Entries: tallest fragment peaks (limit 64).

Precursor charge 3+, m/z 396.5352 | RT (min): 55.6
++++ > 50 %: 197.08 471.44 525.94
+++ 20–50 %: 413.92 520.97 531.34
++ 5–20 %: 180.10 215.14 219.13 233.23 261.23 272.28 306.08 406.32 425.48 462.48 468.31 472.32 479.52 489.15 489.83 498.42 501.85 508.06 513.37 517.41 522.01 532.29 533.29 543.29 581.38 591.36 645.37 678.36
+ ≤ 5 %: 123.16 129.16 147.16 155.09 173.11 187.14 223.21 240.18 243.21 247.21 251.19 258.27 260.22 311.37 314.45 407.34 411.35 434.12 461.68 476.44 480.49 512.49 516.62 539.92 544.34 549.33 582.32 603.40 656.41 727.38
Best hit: M(+15.99)VDVALHMQK (high)
Modified residues: oxidation on M1; Chemical formula: C50H86N14O15S2; Explained intensity: 37%; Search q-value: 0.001; Protein: Glyceraldehyde-3-phosphate dehydrogenase (B9G79_13380, A0A1Z3NAJ6); Precursor neutral mass: 1186.584 Da; Stretches of unproven order: M8-Q9
Assignments: y_1 147.16 | y_3 406.32 | y_4 543.29 | y_4²⁺ 272.28 | y_5 656.41 | y_6 727.38 | y_7²⁺ 413.92 | y_8²⁺ 471.44 | y_9²⁺ 520.97 | b_2 247.21 | b_6 645.37 | a_2 219.13 | y_3+i 407.34 | y_4+i 544.34

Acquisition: Experimental condition: organism: Bdellovibrio bacteriovorus; material: cells; extract: sucrose gradient top fraction (soluble cytosolic proteins); method: LTQ Orbitrap Velos, CID, 120 min stepped gradient. Peptides were generated by digestion with trypsin. Fragmentation by CID. Low-resolution MS/MS; allow 0.5 m/z on fragment masses.